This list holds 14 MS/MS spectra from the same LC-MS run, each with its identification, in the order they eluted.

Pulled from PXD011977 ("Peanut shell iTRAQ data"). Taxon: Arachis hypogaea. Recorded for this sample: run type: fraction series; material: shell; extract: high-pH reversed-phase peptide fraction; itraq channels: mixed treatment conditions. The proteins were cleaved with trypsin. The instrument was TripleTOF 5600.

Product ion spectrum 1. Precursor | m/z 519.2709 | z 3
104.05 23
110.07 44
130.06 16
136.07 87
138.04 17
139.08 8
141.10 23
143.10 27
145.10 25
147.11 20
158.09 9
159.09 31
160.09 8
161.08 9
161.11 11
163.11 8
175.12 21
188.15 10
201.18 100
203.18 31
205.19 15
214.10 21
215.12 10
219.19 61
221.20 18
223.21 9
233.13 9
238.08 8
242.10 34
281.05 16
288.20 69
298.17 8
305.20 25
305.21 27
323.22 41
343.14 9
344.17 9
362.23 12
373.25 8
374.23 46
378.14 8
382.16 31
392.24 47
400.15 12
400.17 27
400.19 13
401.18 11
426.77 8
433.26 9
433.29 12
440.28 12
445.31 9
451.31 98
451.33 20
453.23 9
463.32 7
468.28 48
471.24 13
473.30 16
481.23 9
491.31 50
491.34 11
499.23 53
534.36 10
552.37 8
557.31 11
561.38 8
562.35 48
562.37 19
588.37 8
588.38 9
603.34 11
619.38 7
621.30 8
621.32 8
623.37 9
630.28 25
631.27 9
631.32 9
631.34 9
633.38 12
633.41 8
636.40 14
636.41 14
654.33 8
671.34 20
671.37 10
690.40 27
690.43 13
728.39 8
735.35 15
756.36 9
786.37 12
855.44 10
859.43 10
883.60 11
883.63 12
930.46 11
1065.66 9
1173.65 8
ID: (+304.21)-SVAAGMNAM(+15.99)DLR (98%)
Theoretical neutral mass: 1554.7801 Da
Precursor mass error: +6.9 ppm
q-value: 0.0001
Residues the ladder does not order: M6-N7, A8-D10
Peak annotations: 175.12 (y1), 288.20 (y2), 621.30 (y5), 392.24 (b1), 491.31 (b2), 562.35 (b3), 633.38 (b4), 690.40 (b5), 158.09 (y1-NH3), 671.34 (y6-CH4SO), 473.30 (b2-H2O), 463.32 (a2), 534.36 (a3), 104.05 (immonium M), 305.21 (tag ion)

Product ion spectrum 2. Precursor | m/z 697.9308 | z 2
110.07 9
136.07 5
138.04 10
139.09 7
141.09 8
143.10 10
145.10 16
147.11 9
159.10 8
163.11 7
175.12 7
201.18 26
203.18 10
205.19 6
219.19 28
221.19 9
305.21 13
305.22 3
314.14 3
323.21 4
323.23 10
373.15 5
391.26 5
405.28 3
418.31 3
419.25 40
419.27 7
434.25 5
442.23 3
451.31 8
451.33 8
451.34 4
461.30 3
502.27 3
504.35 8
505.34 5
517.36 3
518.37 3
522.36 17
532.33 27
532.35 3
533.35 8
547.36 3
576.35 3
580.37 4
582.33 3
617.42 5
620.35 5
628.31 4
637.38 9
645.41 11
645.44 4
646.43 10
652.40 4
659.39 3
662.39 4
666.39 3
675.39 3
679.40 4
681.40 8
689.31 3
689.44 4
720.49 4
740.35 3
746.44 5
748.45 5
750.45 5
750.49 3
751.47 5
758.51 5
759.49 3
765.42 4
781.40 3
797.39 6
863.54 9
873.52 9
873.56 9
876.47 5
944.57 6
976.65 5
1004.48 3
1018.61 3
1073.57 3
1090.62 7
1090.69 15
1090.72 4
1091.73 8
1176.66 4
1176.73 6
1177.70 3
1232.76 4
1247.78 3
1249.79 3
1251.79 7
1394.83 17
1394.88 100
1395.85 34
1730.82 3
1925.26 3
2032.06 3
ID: (+304.21)-NIIIDAK(+304.21) (95%)
Theoretical neutral mass: 1393.8754 Da
Precursor mass error: -20.3 ppm
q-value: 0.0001
Residues the ladder does not order: none
Peak annotations: 451.33 (y1), 522.36 (y2), 637.38 (y3), 750.45 (y4), 863.54 (y5), 976.65 (y6), 419.25 (b1), 532.33 (b2), 645.41 (b3), 758.51 (b4), 873.52 (b5), 944.57 (b6), 620.35 (y3-NH3), 391.26 (a1), 504.35 (a2), 617.42 (a3), 689.44 (prec-NH3^2), 1394.88 (prec)

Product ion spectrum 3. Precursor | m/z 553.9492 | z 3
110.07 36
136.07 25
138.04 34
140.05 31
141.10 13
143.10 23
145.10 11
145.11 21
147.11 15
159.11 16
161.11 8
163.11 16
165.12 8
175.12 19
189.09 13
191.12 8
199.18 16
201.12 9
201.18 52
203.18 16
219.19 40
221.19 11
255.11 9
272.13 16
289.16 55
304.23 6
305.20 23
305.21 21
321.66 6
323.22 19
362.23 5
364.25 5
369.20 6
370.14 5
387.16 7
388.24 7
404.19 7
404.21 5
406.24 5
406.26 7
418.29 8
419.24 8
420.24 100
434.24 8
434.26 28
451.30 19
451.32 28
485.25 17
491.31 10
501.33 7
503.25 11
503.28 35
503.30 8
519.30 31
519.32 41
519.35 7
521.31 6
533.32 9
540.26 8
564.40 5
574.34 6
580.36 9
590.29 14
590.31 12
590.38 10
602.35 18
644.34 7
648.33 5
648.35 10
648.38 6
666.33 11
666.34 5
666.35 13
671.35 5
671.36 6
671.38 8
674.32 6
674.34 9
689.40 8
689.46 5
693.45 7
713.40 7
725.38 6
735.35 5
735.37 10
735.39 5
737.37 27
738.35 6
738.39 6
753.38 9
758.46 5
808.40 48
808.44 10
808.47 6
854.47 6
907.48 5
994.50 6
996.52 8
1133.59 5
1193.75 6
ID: (+304.21)-DVM(+15.99)SVAFSVDNR (99%)
Theoretical neutral mass: 1658.8241 Da
Precursor mass error: +1.0 ppm
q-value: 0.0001
From protein: Uncharacterized protein (Ahy_B05g075272, A0A444Z0X7)
Residues the ladder does not order: none
Peak annotations: 175.12 (y1), 289.16 (y2), 404.19 (y3), 503.25 (y4), 590.29 (y5), 737.37 (y6), 808.40 (y7), 907.48 (y8), 994.50 (y9), 420.24 (b1), 519.32 (b2), 666.34 (b3), 753.38 (b4), 272.13 (y2-NH3), 387.16 (y3-NH3), 485.25 (y4-H2O), 602.35 (b3-CH4SO), 648.33 (b3-H2O), 735.37 (b4-H2O), 491.31 (a2), 725.38 (a4), 305.21 (tag ion)

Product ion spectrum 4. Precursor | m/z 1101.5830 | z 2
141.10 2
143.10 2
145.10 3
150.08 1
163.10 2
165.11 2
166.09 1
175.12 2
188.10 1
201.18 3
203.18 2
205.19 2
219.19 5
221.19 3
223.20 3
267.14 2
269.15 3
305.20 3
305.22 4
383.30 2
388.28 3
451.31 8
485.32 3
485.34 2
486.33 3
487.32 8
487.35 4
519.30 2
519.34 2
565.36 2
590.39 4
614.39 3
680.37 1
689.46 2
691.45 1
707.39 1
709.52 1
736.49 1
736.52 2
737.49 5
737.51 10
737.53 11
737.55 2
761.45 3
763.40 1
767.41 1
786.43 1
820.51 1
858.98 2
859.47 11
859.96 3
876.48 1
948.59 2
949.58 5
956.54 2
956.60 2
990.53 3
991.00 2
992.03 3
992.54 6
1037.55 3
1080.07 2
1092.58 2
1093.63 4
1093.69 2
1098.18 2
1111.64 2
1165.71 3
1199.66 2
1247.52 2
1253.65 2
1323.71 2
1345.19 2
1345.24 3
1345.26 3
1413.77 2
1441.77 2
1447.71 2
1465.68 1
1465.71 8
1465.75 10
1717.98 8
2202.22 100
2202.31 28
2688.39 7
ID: (+304.21)-K(+304.21)PDTDFEFYK(+304.21) (90%)
Theoretical neutral mass: 2201.2136 Da
Precursor mass error: -28.2 ppm
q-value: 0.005
From protein: 26S proteasome regulatory subunit 6B homolog (Ahy_A01g003134, A0A445ESM3)
Residues the ladder does not order: P2-D3, T4-D5, F6-E7
Peak annotations: 451.31 (y1), 614.39 (y2), 761.45 (y3), 1037.55 (y5), 1253.65 (y7), 1465.71 (y9), 737.51 (b1), 949.58 (b3), 1441.77 (b7), 876.48 (b9^2), 1447.71 (y9-H2O), 709.52 (a1), 1413.77 (a7), 2202.22 (prec)

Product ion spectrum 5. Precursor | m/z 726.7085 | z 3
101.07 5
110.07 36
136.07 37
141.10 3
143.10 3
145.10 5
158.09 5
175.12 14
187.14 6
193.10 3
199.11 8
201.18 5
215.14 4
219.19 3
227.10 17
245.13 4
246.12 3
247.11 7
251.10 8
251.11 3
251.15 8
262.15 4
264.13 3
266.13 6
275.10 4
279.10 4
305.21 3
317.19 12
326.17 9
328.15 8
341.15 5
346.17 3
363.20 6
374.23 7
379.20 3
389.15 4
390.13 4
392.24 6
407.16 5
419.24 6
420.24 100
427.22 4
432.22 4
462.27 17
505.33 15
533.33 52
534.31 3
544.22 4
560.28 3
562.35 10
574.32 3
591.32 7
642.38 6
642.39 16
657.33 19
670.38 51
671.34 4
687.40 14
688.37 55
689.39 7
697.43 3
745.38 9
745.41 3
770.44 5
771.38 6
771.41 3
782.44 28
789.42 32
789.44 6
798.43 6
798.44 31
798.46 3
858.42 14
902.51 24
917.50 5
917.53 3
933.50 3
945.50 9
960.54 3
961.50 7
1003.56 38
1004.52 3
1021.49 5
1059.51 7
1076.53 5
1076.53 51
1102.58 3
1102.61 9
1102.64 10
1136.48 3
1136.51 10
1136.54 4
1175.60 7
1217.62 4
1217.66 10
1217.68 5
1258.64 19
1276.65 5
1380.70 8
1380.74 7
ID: (+304.21)-DLHQYDVTITPEVTSR (99%)
Theoretical neutral mass: 2177.1271 Da
Precursor mass error: -10.8 ppm
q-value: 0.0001
Residues the ladder does not order: none
Peak annotations: 175.12 (y1), 262.15 (y2), 363.20 (y3), 462.27 (y4), 591.32 (y5), 688.37 (y6), 789.42 (y7), 902.51 (y8), 1003.56 (y9), 1102.61 (y10), 1217.62 (y11), 1380.70 (y12), 420.24 (b1), 533.33 (b2), 670.38 (b3), 798.44 (b4), 961.50 (b5), 1076.53 (b6), 1175.60 (b7), 1276.65 (b8), 158.09 (y1-NH3), 245.13 (y2-NH3), 346.17 (y3-NH3), 671.34 (y6-NH3), 771.41 (y7-H2O), 1059.51 (b6-NH3), 1258.64 (b8-H2O), 392.24 (a1), 505.33 (a2), 642.38 (a3), 770.44 (a4), 187.14 (internal TI-CO), 199.11 (internal TP), 215.14 (internal TI), 227.10 (internal PE), 251.10 (internal YD-CO), 251.15 (internal LH), 266.13 (internal HQ), 279.10 (internal YD), 326.17 (internal PEV), 407.16 (internal QYD), 427.22 (internal TPEV), 544.22 (internal HQYD), 110.07 (immonium H), 136.07 (immonium Y), 305.21 (tag ion)

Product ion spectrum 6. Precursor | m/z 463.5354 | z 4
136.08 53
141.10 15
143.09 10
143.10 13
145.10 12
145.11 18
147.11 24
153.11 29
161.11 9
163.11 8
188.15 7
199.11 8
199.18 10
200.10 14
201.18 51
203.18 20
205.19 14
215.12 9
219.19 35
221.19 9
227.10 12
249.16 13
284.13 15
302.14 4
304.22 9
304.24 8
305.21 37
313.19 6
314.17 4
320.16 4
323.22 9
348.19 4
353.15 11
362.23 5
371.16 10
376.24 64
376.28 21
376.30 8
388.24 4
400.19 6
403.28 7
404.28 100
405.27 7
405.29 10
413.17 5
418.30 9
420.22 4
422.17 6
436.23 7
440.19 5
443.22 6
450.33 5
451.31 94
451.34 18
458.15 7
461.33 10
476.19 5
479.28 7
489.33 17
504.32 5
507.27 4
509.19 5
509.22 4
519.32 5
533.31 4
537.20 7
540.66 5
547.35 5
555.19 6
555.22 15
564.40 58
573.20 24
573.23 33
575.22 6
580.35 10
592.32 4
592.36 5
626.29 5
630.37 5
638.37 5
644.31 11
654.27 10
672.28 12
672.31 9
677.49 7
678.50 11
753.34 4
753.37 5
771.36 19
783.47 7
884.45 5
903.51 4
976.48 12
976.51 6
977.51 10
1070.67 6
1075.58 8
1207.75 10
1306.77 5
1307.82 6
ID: (+304.21)-VPEGSSDVVLLK(+304.21) (99%)
Theoretical neutral mass: 1850.0974 Da
Precursor mass error: +8.1 ppm
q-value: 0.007
Residues the ladder does not order: P2-E3, G4-D7
Peak annotations: 451.31 (y1), 564.40 (y2), 677.49 (y3), 404.28 (b1), 630.37 (b3), 976.48 (b7), 1075.58 (b8), 376.28 (a1), 314.17 (internal DVV), 371.16 (internal PEGS), 305.21 (tag ion)

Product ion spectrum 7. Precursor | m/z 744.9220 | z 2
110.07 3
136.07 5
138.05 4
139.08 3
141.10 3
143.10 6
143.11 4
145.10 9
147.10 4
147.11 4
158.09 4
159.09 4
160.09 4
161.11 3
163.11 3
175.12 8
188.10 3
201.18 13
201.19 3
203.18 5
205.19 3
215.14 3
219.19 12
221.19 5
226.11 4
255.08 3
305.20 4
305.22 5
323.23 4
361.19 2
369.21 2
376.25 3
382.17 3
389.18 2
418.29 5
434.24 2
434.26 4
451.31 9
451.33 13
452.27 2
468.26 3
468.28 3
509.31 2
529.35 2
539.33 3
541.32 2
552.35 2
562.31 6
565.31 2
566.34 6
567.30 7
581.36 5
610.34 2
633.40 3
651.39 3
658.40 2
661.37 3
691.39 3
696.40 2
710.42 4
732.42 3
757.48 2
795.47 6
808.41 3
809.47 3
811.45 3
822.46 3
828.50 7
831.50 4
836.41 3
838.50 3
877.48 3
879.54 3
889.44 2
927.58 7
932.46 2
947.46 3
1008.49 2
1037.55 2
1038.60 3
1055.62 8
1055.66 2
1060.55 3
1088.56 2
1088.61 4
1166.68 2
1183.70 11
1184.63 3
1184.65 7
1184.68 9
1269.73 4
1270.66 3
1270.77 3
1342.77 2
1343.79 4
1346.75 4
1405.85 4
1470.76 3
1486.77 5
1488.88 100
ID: (+304.21)-EQVAVEQILR (90%)
Theoretical neutral mass: 1487.8614 Da
Precursor mass error: -21.5 ppm
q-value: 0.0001
From protein: MSP domain-containing protein (Ahy_A02g005812, A0A445E840)
Residues the ladder does not order: I8-R10
Peak annotations: 529.35 (y4), 658.40 (y5), 757.48 (y6), 828.50 (y7), 927.58 (y8), 1055.62 (y9), 434.26 (b1), 562.31 (b2), 661.37 (b3), 732.42 (b4), 831.50 (b5), 1088.61 (b7), 158.09 (y1-NH3), 1038.60 (y9-NH3), 1184.65 (b8-NH3), 633.40 (a3), 1488.88 (prec), 305.22 (tag ion)

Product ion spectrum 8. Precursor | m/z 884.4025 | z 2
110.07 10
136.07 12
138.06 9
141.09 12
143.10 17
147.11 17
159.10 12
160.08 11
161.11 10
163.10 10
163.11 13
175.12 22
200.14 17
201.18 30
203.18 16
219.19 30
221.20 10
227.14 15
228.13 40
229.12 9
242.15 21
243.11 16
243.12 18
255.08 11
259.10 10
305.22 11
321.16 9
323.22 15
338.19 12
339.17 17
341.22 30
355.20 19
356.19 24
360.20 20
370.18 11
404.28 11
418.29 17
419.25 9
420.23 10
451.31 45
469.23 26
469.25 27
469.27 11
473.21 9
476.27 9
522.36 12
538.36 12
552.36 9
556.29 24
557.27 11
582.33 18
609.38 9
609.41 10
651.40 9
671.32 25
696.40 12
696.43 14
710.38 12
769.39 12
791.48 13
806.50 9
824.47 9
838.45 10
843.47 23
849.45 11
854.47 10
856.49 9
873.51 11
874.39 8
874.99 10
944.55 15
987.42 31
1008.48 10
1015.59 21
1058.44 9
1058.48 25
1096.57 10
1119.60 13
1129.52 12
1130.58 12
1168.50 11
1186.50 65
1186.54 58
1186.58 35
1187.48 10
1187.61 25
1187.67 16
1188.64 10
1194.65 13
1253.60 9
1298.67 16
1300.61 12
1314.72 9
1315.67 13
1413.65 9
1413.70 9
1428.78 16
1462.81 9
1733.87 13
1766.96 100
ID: (+42.01)-ALQNIGAANSDDAFYR (99%)
Theoretical neutral mass: 1766.8224 Da
Precursor mass error: -18.1 ppm
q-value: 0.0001
From protein: W2 domain-containing protein (Ahy_A05g023583, A0A445D3Y1)
Residues the ladder does not order: A1-L2, N9-D11, A13-F14
Peak annotations: 175.12 (y1), 338.19 (y2), 556.29 (y4), 671.32 (y5), 987.42 (y8), 1058.44 (y9), 1129.52 (y10), 1186.50 (y11), 1413.65 (y13), 227.14 (b2), 355.20 (b3), 469.23 (b4), 582.33 (b5), 710.38 (b7), 321.16 (y2-NH3), 1168.50 (y11-H2O)

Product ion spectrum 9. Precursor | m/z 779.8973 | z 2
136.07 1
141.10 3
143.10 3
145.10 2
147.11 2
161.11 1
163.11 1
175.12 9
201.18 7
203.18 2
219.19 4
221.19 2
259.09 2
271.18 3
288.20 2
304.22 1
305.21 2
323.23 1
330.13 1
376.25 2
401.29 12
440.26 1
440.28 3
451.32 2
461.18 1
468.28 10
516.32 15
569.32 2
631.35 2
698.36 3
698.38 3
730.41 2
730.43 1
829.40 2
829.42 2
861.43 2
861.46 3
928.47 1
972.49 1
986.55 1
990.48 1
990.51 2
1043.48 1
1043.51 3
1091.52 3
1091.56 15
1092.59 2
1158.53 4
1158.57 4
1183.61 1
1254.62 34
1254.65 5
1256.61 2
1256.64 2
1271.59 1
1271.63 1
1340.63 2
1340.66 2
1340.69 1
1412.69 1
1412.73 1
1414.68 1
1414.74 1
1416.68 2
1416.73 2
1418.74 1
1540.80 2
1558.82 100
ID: (+304.21)-YTEMVDDIIR (99%)
Theoretical neutral mass: 1557.8015 Da
Precursor mass error: -13.8 ppm
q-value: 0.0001
Residues the ladder does not order: none
Peak annotations: 175.12 (y1), 288.20 (y2), 401.29 (y3), 516.32 (y4), 631.35 (y5), 730.41 (y6), 861.46 (y7), 990.48 (y8), 1091.56 (y9), 468.28 (b1), 569.32 (b2), 698.36 (b3), 829.40 (b4), 928.47 (b5), 1043.51 (b6), 1158.53 (b7), 1271.63 (b8), 271.18 (y2-NH3), 972.49 (y8-H2O), 440.28 (a1), 1558.82 (prec), 330.13 (internal VDD), 136.07 (immonium Y), 305.21 (tag ion)

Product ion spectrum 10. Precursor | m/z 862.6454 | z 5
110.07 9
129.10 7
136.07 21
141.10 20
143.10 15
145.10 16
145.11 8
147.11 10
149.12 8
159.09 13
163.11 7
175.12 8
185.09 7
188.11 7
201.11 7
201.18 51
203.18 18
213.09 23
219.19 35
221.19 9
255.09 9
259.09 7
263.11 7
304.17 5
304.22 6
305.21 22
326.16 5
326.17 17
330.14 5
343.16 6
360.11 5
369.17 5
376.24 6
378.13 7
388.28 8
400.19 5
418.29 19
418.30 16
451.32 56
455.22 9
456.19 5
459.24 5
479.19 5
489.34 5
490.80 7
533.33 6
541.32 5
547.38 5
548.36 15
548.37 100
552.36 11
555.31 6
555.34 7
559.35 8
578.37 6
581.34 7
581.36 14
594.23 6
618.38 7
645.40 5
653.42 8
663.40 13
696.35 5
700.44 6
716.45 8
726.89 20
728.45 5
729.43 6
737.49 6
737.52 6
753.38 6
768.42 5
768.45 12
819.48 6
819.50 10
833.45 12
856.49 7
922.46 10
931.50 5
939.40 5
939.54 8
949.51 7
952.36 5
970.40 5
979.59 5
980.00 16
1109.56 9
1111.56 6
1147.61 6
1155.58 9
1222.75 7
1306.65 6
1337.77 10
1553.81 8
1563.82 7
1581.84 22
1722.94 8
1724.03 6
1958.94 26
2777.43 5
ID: (+304.21)-K(+304.21)NEELDDEFDDFLGSK(+304.21)PDLELQGVDPK(+304.21) (90%)
Theoretical neutral mass: 4308.2724 Da
Precursor mass error: -19.0 ppm
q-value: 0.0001
Residues the ladder does not order: N2-E3, E4-D6, F9-D10, F12-Q22, G23-V24
Peak annotations: 451.32 (y1), 548.37 (y2), 663.40 (y3), 819.48 (y5), 737.52 (b1), 490.80 (b3^2), 1337.77 (b6), 726.89 (b7^2), 1581.84 (b8), 922.46 (b10^2), 1958.94 (b11), 1563.82 (b8-H2O), 2777.43 (b16-H2O), 326.17 (internal PDL), 400.19 (internal QGVD), 455.22 (internal PDLE), 305.21 (tag ion)

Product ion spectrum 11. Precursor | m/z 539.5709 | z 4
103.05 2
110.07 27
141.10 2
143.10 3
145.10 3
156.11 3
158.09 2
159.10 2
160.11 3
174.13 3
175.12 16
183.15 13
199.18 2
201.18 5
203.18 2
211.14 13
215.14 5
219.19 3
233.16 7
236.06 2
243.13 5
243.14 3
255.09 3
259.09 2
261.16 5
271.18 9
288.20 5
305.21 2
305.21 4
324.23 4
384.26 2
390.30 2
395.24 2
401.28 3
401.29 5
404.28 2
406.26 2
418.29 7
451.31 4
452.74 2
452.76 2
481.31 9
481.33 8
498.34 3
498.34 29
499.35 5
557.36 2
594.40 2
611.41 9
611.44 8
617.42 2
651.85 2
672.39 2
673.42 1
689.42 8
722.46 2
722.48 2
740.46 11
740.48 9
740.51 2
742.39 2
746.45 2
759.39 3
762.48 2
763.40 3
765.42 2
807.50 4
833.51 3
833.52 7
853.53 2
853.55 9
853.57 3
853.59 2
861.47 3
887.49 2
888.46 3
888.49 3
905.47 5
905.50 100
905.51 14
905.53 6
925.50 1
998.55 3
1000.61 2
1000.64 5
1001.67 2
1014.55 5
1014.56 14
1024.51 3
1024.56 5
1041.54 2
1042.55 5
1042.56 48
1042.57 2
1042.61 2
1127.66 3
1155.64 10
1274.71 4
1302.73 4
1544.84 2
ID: (+304.21)-IRDTDHLFLELPLLR (99%)
Theoretical neutral mass: 2154.2468 Da
Precursor mass error: +3.6 ppm
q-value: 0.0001
Residues the ladder does not order: R2-D3, T4-D5
Peak annotations: 175.12 (y1), 288.20 (y2), 401.29 (y3), 498.34 (y4), 611.41 (y5), 740.46 (y6), 853.55 (y7), 1000.61 (y8), 557.36 (y9^2), 418.29 (b1), 689.42 (b3), 905.50 (b5), 1042.56 (b6), 1155.64 (b7), 1302.73 (b8), 651.85 (b8^2), 1544.84 (b10), 158.09 (y1-NH3), 271.18 (y2-NH3), 384.26 (y3-NH3), 481.31 (y4-NH3), 594.40 (y5-NH3), 722.46 (y6-H2O), 672.39 (b3-NH3), 887.49 (b5-H2O), 888.46 (b5-NH3), 1024.56 (b6-H2O), 390.30 (a1), 1014.56 (a6), 1274.71 (a8), 183.15 (internal LP-CO), 211.14 (internal LP), 233.16 (internal LF-CO), 261.16 (internal LF), 110.07 (immonium H), 305.21 (tag ion)

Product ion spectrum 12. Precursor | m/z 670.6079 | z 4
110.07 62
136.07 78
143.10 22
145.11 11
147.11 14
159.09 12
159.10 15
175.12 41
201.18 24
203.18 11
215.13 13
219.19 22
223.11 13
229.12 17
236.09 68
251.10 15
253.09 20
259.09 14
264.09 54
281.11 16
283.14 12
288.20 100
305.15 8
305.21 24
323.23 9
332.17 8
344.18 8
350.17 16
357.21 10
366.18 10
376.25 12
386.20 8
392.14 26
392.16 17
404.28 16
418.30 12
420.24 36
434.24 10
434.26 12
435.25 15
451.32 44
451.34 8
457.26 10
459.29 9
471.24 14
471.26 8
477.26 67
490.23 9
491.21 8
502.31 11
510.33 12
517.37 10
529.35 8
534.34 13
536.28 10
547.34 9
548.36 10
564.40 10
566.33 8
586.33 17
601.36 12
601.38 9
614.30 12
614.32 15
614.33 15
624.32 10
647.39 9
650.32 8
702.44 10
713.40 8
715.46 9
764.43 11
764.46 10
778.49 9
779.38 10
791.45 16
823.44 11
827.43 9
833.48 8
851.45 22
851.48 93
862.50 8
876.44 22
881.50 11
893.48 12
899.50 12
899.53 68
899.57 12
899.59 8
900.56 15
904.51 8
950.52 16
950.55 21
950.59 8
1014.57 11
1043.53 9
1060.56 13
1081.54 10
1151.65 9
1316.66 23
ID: (+304.21)-DGHVNNFLDVLHDPSSVGALLR (99%)
Theoretical neutral mass: 2678.4083 Da
Precursor mass error: -2.2 ppm
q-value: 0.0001
From protein: Dual specificity protein phosphatase 4 (Ahy_A09g042676, A0A445BGJ5)
Residues the ladder does not order: F7-D9, V10-H12, P14-S15, S16-V17, G18-L20
Peak annotations: 175.12 (y1), 288.20 (y2), 529.35 (y5), 715.46 (y7), 899.53 (y9), 1014.57 (y10), 420.24 (b1), 477.26 (b2), 614.32 (b3), 713.40 (b4), 827.43 (b5), 471.24 (b6^2), 1316.66 (b9), 650.32 (b9-NH3^2), 586.33 (a3), 366.18 (internal LHD), 490.23 (internal NFLD), 110.07 (immonium H)

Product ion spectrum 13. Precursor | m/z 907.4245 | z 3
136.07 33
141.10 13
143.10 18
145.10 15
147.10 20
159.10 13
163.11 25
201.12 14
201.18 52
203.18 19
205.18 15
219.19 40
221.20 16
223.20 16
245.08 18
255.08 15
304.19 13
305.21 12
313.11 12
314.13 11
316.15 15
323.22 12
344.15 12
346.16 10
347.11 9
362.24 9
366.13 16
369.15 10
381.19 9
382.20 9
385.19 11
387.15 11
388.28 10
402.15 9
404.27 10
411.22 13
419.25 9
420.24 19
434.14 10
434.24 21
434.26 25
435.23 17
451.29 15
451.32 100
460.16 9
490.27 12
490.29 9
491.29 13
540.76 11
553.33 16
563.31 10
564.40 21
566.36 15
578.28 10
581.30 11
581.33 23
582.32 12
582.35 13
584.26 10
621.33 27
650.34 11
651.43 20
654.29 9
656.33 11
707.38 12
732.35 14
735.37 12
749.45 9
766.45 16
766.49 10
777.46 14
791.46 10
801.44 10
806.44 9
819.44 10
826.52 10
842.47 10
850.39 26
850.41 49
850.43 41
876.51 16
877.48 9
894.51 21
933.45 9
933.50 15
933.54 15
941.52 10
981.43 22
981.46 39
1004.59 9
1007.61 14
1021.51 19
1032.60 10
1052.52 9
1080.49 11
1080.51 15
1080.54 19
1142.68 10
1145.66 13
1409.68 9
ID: (+304.21)-GGAMNDMVSC(+57.02)ADEAIQDSIK(+304.21) (99%)
Theoretical neutral mass: 2719.3077 Da
Precursor mass error: -20.6 ppm
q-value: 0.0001
Residues the ladder does not order: G1-G2, S9-A14
Peak annotations: 451.32 (y1), 564.40 (y2), 651.43 (y3), 766.45 (y4), 894.51 (y5), 1007.61 (y6), 419.25 (b2), 490.29 (b3), 621.33 (b4), 735.37 (b5), 850.41 (b6), 981.43 (b7), 1080.51 (b8), 749.45 (y4-NH3), 876.51 (y5-H2O), 877.48 (y5-NH3), 707.38 (a5), 387.15 (internal ADEA), 305.21 (tag ion)

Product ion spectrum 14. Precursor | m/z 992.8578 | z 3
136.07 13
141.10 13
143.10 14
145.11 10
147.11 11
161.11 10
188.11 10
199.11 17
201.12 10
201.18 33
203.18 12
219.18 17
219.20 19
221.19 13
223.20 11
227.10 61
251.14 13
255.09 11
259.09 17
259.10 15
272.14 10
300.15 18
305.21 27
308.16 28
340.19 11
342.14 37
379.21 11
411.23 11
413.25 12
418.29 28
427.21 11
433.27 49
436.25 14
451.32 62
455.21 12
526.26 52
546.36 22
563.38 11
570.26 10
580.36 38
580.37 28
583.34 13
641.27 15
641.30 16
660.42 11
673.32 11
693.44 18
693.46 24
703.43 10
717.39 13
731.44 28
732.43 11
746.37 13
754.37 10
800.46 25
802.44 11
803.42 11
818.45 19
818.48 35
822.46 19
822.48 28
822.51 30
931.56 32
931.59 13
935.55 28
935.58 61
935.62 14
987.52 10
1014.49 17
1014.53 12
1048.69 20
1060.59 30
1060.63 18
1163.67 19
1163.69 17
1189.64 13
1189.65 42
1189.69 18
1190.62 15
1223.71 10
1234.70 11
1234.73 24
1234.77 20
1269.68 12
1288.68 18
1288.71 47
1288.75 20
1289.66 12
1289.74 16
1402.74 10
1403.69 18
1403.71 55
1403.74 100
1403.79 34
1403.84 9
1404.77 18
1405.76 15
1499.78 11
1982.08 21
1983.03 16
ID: (+304.21)-QLNASLEEVDPEIADIIELEK(+304.21) (99%)
Theoretical neutral mass: 2975.6164 Da
Precursor mass error: -21.8 ppm
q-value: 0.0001
Residues the ladder does not order: N3-A4, S5-L6, P11-I13, D15-I16
Peak annotations: 451.32 (y1), 580.36 (y2), 693.44 (y3), 822.48 (y4), 935.58 (y5), 1163.69 (y7), 1234.73 (y8), 433.27 (b1), 546.36 (b2), 731.44 (b4), 931.56 (b6), 1060.59 (b7), 1189.64 (b8), 1288.71 (b9), 1403.74 (b10), 1014.53 (y15-H2O^2), 800.46 (b5-H2O), 300.15 (internal IAD), 340.19 (internal PEI), 411.23 (internal PEIA)